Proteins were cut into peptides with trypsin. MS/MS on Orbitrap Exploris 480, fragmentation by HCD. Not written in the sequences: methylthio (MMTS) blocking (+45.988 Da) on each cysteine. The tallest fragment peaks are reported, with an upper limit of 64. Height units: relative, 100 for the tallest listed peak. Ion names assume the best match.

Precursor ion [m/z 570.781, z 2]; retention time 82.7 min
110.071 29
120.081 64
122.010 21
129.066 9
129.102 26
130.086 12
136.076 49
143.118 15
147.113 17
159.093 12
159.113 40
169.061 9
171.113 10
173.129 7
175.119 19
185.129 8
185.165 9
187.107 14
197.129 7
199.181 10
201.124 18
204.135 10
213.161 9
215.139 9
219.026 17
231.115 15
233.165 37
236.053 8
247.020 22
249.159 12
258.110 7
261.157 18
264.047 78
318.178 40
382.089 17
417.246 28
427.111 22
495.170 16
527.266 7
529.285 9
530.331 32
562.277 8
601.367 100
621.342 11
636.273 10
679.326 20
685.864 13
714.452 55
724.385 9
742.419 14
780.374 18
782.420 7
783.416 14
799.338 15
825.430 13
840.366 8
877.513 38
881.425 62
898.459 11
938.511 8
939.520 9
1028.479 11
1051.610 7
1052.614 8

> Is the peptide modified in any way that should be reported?
The answer is no.

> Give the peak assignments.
{"147.113": "y_1 +K", "204.135": "y_2 +G", "261.157": "y_3 +G", "318.178": "y_4 +G", "417.246": "y_5 +V", "530.331": "y_6 +L", "601.367": "y_7 +A", "714.452": "y_8 +L", "877.513": "y_9 +Y", "264.047": "b_2 +CN", "427.111": "b_3 +Y", "129.102": "y_1-H2O", "130.086": "y_1-NH3", "187.107": "y_2-NH3", "247.020": "b_2-NH3", "122.010": "a_1", "236.053": "a_2", "185.129": "int LA", "185.165": "int LV-CO", "213.161": "int LV", "136.076": "imm. Y"}

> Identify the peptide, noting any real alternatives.
CNYLALVGGGK (0.99)

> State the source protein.
WD repeat domain phosphoinositide-interacting protein 3 (Wdr45b, Q2MCP5), residues 63 to 73.

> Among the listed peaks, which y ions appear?
y1, y2, y3, y4, y5, y6, y7, y8 and y9.